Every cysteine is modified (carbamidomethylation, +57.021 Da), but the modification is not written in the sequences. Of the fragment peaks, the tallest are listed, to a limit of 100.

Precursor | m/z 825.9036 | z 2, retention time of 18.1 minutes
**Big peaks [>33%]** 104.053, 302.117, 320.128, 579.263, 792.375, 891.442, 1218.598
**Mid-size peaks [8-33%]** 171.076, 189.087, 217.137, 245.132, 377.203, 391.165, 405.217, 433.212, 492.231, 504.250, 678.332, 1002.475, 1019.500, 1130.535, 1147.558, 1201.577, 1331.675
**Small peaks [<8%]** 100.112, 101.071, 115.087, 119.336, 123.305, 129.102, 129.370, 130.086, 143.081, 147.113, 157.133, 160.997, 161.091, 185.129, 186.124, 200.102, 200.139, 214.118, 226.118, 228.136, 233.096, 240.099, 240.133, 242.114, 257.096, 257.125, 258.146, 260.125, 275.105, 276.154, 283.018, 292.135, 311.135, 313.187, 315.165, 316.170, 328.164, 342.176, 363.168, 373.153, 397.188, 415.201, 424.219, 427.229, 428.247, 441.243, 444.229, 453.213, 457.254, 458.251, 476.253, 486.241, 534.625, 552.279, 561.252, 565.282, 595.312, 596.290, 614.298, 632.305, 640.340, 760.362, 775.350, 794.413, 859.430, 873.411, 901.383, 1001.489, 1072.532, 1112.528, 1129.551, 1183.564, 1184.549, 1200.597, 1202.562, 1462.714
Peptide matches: {"STMIAQQVNVSDTEK": "99%"}
Modifications: none
Monoisotopic mass: 1649.7931 Da
Share of listed intensity explained: 87%
Bonds covered: 13 of 14
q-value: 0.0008
Measured neutral mass: 1649.793 Da
Order not fixed by the main ion series: S1-T2
Explained peaks: 101.071 (immonium Q), 104.053 (immonium M), 129.102 (y1-H2O), 130.086 (y1-NH3), 147.113 (y1), 157.133 (int IA-CO), 161.091 (a2), 171.076 (b2-H2O), 185.129 (int IA), 186.124 (int VN-CO), 189.087 (b2), 200.102 (int AQ), 200.139 (int QV-CO), 214.118 (int VN), 217.137 (int MI-CO), 228.136 (int QV), 233.096 (int TM), 245.132 (int MI), 257.125 (int QQ), 258.146 (y2-H2O), 276.154 (y2), 292.135 (a3), 302.117 (b3-H2O), 313.187 (int IAQ), 316.170 (int MIA), 320.128 (b3), 328.164 (int AQQ), 342.176 (int QVN), 377.203 (y3), 405.217 (a4), 415.201 (b4-H2O), 427.229 (int AQQV), 433.212 (b4), 441.243 (int IAQQ), 444.229 (int MIAQ), 476.253 (a5), 486.241 (b5-H2O), 492.231 (y4), 504.250 (b5), 561.252 (y5-H2O), 565.282 (y10-H2O(2+)), 579.263 (y5), 614.298 (b6-H2O), 632.305 (b6), 678.332 (y6), 760.362 (b7), 775.350 (y7-NH3), 792.375 (y7), 859.430 (b8), 891.442 (y8), 1001.489 (y9-H2O), 1002.475 (y9-NH3), 1019.500 (y9), 1129.551 (y10-H2O), 1130.535 (y10-NH3), 1147.558 (y10), 1200.597 (y11-H2O), 1201.577 (y11-NH3), 1218.598 (y11), 1331.675 (y12), 1462.714 (y13)

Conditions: Species of origin: Xenopus laevis. The sample: material: egg extract replicating chromatin; fraction: band 07. Digestion: trypsin. Note that the instrument was Orbitrap Fusion Lumos.